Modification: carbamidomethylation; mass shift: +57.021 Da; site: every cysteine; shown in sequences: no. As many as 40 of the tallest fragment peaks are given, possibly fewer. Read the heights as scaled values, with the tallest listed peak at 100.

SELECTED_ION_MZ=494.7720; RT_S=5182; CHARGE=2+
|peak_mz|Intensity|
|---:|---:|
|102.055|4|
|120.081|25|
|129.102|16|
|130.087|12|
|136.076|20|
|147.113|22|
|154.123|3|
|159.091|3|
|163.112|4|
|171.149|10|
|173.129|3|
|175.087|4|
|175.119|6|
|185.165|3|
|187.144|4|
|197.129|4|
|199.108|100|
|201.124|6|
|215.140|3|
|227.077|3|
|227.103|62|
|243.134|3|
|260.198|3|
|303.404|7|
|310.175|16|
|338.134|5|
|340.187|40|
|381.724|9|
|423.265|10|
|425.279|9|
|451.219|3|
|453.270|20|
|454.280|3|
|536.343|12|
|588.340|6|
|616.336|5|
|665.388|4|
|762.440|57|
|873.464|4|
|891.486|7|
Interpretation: PEPELLYK, secure
PTMs: none
Formula: C47H73N9O14
Calculated mass: 987.5277 Da
Error: +1.8 ppm
Bond coverage: 7 of 7
Protein match: Polymeric immunoglobulin receptor (Pigr, O70570)
Protein's organism: Mus musculus
Measured neutral mass: 987.529 Da
Termini: one end was not made by the enzyme
Stretches of unproven order: none
Assigned peaks: 102.055 = imm(E); 129.102 = y1-H2O+; 130.087 = y1-NH3+; 136.076 = imm(Y); 147.113 = y1+; 199.108 = a2+; 215.140 = EL-CO internal; 227.103 = b2+; 243.134 = EL internal; 310.175 = y2+; 340.187 = PEL internal; 381.724 = y6++; 423.265 = y3+; 453.270 = PELL internal; 536.343 = y4+; 616.336 = PELLY internal; 665.388 = y5+; 762.440 = y6+; 891.486 = y7+

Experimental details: Species listed for the study: Homo sapiens and Mus musculus. Proteolysis: trypsin. Fragmentation by HCD.